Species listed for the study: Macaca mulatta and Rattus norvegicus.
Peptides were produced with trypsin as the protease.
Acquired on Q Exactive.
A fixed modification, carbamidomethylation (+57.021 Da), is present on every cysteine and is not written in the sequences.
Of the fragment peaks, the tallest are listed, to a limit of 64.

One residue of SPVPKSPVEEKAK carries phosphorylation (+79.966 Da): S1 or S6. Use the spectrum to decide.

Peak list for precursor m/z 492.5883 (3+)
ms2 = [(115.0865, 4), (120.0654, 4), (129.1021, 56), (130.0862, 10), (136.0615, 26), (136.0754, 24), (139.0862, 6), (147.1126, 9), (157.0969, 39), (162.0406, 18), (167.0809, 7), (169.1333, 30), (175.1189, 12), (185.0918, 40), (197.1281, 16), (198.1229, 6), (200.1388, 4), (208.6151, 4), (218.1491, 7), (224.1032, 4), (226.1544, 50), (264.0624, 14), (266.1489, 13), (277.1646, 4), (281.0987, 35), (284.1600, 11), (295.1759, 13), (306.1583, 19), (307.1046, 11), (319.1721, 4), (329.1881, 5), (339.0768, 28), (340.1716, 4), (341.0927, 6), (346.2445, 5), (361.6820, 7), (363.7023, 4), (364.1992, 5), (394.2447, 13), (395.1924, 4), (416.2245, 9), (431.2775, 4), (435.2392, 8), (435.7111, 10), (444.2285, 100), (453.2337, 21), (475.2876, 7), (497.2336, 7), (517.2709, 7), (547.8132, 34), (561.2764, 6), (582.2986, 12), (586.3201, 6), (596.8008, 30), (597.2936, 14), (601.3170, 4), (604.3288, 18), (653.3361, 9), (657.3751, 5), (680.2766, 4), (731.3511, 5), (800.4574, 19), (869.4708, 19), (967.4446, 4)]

b2 at 185.0918, b3 at 284.1600 and y10++ at 596.8008 will fit S6 but will not fit S1. SPVPKS[Phospho]PVEEKAK, with S6 as the site.

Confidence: 99%
Interpreted peaks:
mz,ion
147.1126,y1 +K
218.1491,y2 +A
346.2445,y3 +K
475.2876,y4 +E
604.3288,y5 +E
800.4574,y7 +PV
967.4446,y8 +S[Phospho]
596.8008,y10++ +PK
185.0918,b2 +SP
284.1600,b3 +V
129.1021,y1-H2O
130.0862,y1-NH3
200.1388,y2-H2O
586.3201,y5-H2O
869.4708,y8-H3PO4
435.2392,y8-H3PO4++
547.8132,y10-H3PO4++
167.0809,b2-H2O
266.1489,b3-H2O
157.0969,a2